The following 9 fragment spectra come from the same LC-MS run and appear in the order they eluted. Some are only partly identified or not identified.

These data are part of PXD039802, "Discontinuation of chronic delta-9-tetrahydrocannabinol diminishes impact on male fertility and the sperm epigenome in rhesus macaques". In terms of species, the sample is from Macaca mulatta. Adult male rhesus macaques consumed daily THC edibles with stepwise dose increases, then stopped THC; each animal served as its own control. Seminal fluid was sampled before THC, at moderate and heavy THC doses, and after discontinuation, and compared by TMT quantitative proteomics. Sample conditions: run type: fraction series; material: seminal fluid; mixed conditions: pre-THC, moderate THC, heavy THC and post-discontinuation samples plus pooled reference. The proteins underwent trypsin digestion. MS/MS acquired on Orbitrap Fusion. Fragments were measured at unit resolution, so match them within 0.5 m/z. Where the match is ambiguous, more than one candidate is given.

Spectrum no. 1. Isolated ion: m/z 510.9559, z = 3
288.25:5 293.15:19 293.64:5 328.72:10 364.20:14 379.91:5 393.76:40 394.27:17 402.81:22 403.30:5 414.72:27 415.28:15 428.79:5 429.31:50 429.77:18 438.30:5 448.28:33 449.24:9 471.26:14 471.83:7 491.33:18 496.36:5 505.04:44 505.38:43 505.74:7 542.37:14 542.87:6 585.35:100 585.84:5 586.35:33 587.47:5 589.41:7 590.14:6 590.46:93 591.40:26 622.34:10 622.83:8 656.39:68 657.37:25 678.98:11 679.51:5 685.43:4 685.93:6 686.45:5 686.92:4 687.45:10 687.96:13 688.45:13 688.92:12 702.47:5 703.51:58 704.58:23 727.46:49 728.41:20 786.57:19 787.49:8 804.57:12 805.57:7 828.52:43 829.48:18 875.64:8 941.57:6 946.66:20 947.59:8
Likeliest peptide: not identified

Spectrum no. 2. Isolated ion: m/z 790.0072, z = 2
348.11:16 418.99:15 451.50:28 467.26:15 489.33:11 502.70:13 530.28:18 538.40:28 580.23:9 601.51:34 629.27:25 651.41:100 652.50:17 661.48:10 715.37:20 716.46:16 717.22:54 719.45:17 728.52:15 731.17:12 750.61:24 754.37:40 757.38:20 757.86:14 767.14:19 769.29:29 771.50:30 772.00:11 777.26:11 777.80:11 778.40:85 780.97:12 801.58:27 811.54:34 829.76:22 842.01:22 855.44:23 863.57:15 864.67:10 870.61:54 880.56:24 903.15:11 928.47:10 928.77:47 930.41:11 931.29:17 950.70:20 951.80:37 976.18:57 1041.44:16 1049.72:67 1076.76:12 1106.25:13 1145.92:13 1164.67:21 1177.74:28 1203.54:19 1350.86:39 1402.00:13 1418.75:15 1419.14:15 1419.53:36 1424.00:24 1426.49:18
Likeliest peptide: [TMTpro]-ALLINALDK[TMTpro]
Confidence: 0.40
Not ruled out: [TMTpro]-AK[TMTpro]QLQARR (0.15)
The fragments do not clearly separate these candidates.
Peak labels, taking the likeliest candidate:
348.11 16 ?
418.99 15 ?
451.50 28 y(1)
467.26 15 ?
489.33 11 b(2)
502.70 13 ?
530.28 18 ?
538.40 28 ?
580.23 9 ?
601.51 34 ?
629.27 25 ?
651.41 100 ?
652.50 17 ?
661.48 10 y(3)-H2O
715.37 20 ?
716.46 16 ?
717.22 54 ?
719.45 17 ?
728.52 15 ?
731.17 12 ?
750.61 24 y(4)
754.37 40 ?
757.38 20 ?
757.86 14 ?
767.14 19 ?
769.29 29 ?
771.50 30 ?
772.00 11 ?
777.26 11 ?
777.80 11 ?
778.40 85 ?
780.97 12 prec-H2O 2+
801.58 27 ?
811.54 34 ?
829.76 22 b(5)
842.01 22 ?
855.44 23 ?
863.57 15 ?
864.67 10 ?
870.61 54 ?
880.56 24 ?
903.15 11 ?
928.47 10 ?
928.77 47 ?
930.41 11 ?
931.29 17 ?
950.70 20 ?
951.80 37 ?
976.18 57 ?
1041.44 16 ?
1049.72 67 ?
1076.76 12 ?
1106.25 13 ?
1145.92 13 ?
1164.67 21 ?
1177.74 28 ?
1203.54 19 ?
1350.86 39 ?
1402.00 13 ?
1418.75 15 ?
1419.14 15 ?
1419.53 36 ?
1424.00 24 ?
1426.49 18 ?

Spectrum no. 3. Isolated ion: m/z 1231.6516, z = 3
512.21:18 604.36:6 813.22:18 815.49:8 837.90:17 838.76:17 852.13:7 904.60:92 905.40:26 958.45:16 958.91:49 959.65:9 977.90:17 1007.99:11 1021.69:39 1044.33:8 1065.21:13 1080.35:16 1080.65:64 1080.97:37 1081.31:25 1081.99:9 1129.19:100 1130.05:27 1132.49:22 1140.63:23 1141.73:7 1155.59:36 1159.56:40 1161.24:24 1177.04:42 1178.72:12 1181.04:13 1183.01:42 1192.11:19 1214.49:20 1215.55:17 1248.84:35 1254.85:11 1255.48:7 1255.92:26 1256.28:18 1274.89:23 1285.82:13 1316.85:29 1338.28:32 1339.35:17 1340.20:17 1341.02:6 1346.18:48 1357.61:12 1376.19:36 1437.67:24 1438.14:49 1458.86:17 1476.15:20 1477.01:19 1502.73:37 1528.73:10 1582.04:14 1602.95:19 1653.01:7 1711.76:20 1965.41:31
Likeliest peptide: no reliable match

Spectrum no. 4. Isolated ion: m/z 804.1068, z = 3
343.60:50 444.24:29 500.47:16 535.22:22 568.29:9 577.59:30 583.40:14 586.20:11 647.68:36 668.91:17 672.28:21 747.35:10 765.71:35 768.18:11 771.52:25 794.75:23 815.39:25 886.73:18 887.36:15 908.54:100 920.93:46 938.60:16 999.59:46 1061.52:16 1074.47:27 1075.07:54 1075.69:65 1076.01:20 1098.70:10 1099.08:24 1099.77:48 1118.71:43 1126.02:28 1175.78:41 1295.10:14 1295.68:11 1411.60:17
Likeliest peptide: no confident match

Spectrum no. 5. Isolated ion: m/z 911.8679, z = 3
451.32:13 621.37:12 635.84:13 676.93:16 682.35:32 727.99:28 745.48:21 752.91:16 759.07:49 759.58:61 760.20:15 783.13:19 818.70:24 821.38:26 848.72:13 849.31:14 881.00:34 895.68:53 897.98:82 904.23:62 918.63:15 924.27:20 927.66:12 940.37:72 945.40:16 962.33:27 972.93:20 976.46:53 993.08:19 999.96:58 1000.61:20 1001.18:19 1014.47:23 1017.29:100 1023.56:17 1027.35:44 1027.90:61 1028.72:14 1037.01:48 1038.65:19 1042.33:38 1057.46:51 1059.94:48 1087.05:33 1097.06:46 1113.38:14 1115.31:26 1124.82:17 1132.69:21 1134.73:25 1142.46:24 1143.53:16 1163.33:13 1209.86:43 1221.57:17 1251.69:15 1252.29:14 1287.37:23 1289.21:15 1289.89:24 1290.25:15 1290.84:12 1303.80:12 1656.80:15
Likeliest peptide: [TMTpro]-YVDTPFGK[TMTpro]PSDALILGK[TMTpro]
Confidence: 0.50
Peak labels:
451.32 13 y(1)
621.37 12 y(3)
635.84 13 ?
676.93 16 ?
682.35 32 b(3)
727.99 28 ?
745.48 21 ?
752.91 16 ?
759.07 49 b(8) 2+
759.58 61 ?
760.20 15 ?
783.13 19 ?
818.70 24 ?
821.38 26 ?
848.72 13 ?
849.31 14 ?
881.00 34 ?
895.68 53 ?
897.98 82 ?
904.23 62 ?
918.63 15 y(6)
924.27 20 ?
927.66 12 y(12) 2+
940.37 72 ?
945.40 16 ?
962.33 27 ?
972.93 20 ?
976.46 53 y(13) 2+
993.08 19 ?
999.96 58 ?
1000.61 20 b(13) 2+
1001.18 19 ?
1014.47 23 ?
1017.29 100 ?
1023.56 17 ?
1027.35 44 ?
1027.90 61 ?
1028.72 14 ?
1037.01 48 ?
1038.65 19 ?
1042.33 38 ?
1057.46 51 b(14) 2+
1059.94 48 ?
1087.05 33 ?
1097.06 46 ?
1113.38 14 ?
1115.31 26 ?
1124.82 17 y(16)-H2O 2+
1132.69 21 ?
1134.73 25 ?
1142.46 24 b(16) 2+
1143.53 16 ?
1163.33 13 ?
1209.86 43 ?
1221.57 17 ?
1251.69 15 ?
1252.29 14 ?
1287.37 23 ?
1289.21 15 ?
1289.89 24 ?
1290.25 15 ?
1290.84 12 ?
1303.80 12 ?
1656.80 15 ?

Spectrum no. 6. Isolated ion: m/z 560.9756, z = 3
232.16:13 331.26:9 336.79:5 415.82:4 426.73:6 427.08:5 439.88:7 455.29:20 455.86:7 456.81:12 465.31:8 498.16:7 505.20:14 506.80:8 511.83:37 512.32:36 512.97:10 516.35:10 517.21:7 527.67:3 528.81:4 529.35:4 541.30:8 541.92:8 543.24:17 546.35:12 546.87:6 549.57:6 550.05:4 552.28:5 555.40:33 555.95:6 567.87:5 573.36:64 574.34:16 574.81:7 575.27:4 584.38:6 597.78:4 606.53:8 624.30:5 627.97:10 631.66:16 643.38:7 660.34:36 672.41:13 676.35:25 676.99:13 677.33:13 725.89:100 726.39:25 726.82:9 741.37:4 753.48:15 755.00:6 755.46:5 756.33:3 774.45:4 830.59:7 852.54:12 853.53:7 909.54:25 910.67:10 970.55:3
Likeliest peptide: no peptide assigned

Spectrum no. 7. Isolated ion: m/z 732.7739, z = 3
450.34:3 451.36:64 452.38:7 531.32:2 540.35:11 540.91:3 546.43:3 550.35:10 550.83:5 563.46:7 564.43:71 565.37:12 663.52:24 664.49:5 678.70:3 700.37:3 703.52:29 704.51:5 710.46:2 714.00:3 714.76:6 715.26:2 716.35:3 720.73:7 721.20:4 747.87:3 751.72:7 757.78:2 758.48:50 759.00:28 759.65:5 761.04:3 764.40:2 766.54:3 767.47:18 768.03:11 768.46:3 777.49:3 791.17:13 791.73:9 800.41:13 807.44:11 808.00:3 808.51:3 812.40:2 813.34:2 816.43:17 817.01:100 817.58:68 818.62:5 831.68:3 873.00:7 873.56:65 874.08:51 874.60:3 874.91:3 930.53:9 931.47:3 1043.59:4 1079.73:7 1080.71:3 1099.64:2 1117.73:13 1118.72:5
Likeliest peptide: [TMTpro]-VLSVPESTPFTAVLK[TMTpro]
Confidence: 0.80
Peak labels:
450.34 3 ?
451.36 64 y(1)
452.38 7 y(1) 13C
531.32 2 ?
540.35 11 y(7) 2+
540.91 3 ?
546.43 3 y(2)-H2O
550.35 10 b(8)-H2O 2+
550.83 5 ?
563.46 7 ?
564.43 71 y(2)
565.37 12 y(2) 13C
663.52 24 y(3)
664.49 5 y(3) 13C
678.70 3 ?
700.37 3 ?
703.52 29 b(4)
704.51 5 b(4) 13C
710.46 2 ?
714.00 3 ?
714.76 6 ?
715.26 2 ?
716.35 3 ?
720.73 7 ?
721.20 4 ?
747.87 3 ?
751.72 7 ?
757.78 2 ?
758.48 50 b(12)-H2O 2+
759.00 28 ?
759.65 5 ?
761.04 3 ?
764.40 2 ?
766.54 3 ?
767.47 18 b(12) 2+
768.03 11 ?
768.46 3 ?
777.49 3 ?
791.17 13 ?
791.73 9 ?
800.41 13 b(5)
807.44 11 ?
808.00 3 ?
808.51 3 ?
812.40 2 ?
813.34 2 ?
816.43 17 ?
817.01 100 b(13) 2+
817.58 68 ?
818.62 5 ?
831.68 3 ?
873.00 7 ?
873.56 65 b(14) 2+
874.08 51 ?
874.60 3 ?
874.91 3 ?
930.53 9 ?
931.47 3 ?
1043.59 4 ?
1079.73 7 y(7)
1080.71 3 y(7) 13C
1099.64 2 b(8)-H2O
1117.73 13 b(8)
1118.72 5 b(8) 13C

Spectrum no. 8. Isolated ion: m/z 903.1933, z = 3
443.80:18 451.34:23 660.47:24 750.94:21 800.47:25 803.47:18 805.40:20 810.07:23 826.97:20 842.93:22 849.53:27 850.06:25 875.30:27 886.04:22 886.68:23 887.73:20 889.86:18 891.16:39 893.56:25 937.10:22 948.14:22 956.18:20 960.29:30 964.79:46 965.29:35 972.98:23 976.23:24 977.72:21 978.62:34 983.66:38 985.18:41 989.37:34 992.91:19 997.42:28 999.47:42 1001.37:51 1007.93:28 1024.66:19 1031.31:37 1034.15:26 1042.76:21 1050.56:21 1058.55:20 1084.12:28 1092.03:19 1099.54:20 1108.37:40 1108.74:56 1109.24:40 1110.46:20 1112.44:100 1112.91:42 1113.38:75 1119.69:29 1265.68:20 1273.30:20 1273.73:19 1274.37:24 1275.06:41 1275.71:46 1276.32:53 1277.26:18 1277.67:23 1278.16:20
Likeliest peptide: unassigned

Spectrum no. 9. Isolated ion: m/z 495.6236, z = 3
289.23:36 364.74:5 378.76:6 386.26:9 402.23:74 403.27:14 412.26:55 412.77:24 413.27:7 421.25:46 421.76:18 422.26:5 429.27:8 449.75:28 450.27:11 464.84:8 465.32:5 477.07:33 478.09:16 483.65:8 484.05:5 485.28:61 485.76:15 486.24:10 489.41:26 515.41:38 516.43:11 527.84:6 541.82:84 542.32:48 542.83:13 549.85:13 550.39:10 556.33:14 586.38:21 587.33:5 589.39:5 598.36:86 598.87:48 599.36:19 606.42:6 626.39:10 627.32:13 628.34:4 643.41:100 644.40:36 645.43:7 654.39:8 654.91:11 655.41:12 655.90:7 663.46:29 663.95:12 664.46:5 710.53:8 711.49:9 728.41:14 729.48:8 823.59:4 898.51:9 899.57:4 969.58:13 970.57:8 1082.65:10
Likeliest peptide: [TMTpro]-HGEVILENIR picked at isotope +1
Confidence: 0.35
Not ruled out: [TMTpro]-VLPNGSAGVPNR (0.30)
The fragments do not clearly separate these candidates.
Peak labels, taking the likeliest candidate:
289.23 36 ?
364.74 5 ?
378.76 6 ?
386.26 9 ?
402.23 74 y(3)
403.27 14 y(3) 13C
412.26 55 ?
412.77 24 ?
413.27 7 ?
421.25 46 ?
421.76 18 ?
422.26 5 ?
429.27 8 ?
449.75 28 ?
450.27 11 ?
464.84 8 ?
465.32 5 ?
477.07 33 b(6) 2+
478.09 16 ?
483.65 8 ?
484.05 5 ?
485.28 61 ?
485.76 15 ?
486.24 10 ?
489.41 26 prec-H2O 3+
515.41 38 ?
516.43 11 ?
527.84 6 ?
541.82 84 b(7) 2+
542.32 48 ?
542.83 13 ?
549.85 13 ?
550.39 10 ?
556.33 14 ?
586.38 21 ?
587.33 5 ?
589.39 5 ?
598.36 86 ?
598.87 48 b(8) 2+
599.36 19 ?
606.42 6 ?
626.39 10 ?
627.32 13 ?
628.34 4 ?
643.41 100 ?
644.40 36 ?
645.43 7 ?
654.39 8 ?
654.91 11 ?
655.41 12 b(9) 2+
655.90 7 ?
663.46 29 ?
663.95 12 ?
664.46 5 ?
710.53 8 ?
711.49 9 ?
728.41 14 ?
729.48 8 ?
823.59 4 ?
898.51 9 ?
899.57 4 ?
969.58 13 ?
970.57 8 ?
1082.65 10 b(7)